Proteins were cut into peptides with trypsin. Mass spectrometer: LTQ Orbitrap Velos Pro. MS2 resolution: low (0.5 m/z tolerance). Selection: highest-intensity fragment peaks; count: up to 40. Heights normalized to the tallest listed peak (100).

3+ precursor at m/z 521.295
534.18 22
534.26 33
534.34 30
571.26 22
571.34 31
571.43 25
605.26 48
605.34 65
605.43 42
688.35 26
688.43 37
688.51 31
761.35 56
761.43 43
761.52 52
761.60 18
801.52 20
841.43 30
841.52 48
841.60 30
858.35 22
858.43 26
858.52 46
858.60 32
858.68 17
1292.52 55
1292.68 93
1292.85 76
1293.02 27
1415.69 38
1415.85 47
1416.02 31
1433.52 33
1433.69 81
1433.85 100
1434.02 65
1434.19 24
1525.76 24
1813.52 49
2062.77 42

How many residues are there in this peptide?
16 residues long.

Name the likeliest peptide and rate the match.
KGNALFGIGVASGKDK
Probability correct: 99%

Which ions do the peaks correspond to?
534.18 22 unassigned
534.26 33 y5
534.34 30 unassigned
571.26 22 unassigned
571.34 31 unassigned
571.43 25 unassigned
605.26 48 unassigned
605.34 65 y6
605.43 42 unassigned
688.35 26 unassigned
688.43 37 b7
688.51 31 unassigned
761.35 56 y8
761.43 43 unassigned
761.52 52 unassigned
761.60 18 unassigned
801.52 20 b8
841.43 30 b9-17
841.52 48 unassigned
841.60 30 unassigned
858.35 22 unassigned
858.43 26 unassigned
858.52 46 b9
858.60 32 unassigned
858.68 17 unassigned
1292.52 55 unassigned
1292.68 93 unassigned
1292.85 76 unassigned
1293.02 27 unassigned
1415.69 38 unassigned
1415.85 47 b15
1416.02 31 unassigned
1433.52 33 unassigned
1433.69 81 unassigned
1433.85 100 y15
1434.02 65 unassigned
1434.19 24 unassigned
1525.76 24 unassigned
1813.52 49 unassigned
2062.77 42 unassigned

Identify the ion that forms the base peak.
mz=1433.85; ion=y15; description=the last 15 residues (GNALFGIGVASGKDK), charge 1+

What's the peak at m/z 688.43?
m/z 688.43: b7, the first 7 residues (KGNALFG), charge 1+.

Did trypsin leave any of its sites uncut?
Yes, 2; the enzyme did not cut after K1 and K14.

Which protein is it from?
Cell division protein FtsZ (ftsZ, A0AAE2EJT1, Mycoplasma mycoides), residues 217 to 232.